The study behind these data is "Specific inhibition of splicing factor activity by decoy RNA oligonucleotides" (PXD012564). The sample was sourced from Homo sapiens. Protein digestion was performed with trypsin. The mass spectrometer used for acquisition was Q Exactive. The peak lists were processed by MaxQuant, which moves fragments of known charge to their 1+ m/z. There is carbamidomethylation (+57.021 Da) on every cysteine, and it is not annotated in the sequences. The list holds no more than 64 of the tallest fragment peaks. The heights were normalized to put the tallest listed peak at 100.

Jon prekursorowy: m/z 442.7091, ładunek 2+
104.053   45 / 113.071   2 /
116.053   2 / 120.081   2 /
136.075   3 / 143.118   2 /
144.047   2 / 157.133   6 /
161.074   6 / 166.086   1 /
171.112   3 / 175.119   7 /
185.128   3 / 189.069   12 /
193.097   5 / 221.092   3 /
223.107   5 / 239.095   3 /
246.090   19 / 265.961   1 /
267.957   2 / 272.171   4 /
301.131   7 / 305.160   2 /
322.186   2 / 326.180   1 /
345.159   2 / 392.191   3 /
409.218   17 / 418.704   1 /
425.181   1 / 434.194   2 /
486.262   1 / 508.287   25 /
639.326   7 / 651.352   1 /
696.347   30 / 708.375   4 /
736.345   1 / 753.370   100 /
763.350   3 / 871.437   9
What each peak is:
  175.119 y(1)
  322.186 y(2)
  409.218 y(3)
  508.287 y(4)
  639.326 y(5)
  696.347 y(6)
  753.370 y(7)
  189.069 b(2)
  246.090 b(3)
  305.160 y(2)-NH3
  392.191 y(3)-NH3
  736.345 y(7)-NH3
  161.074 a(2)
  434.194 prec-NH3^2
  345.159 int GGMV
  104.053 imm. M
  120.081 imm. F
Putative IDs: {"MGGMVSFR": "99%"}
PTMs: none | Elemental formula: C37H61N11O10S2 | Calculated mass: 883.4044 Da | Matched intensity: 79% | Bonds covered: 7 of 7 | From protein: Acetyl-CoA carboxylase 1 (ACACA, Q13085) | Protein positions: 1233-1240 | Taxon: Homo sapiens | Precursor neutral mass: 883.404 Da | Order not fixed by the main ion series: none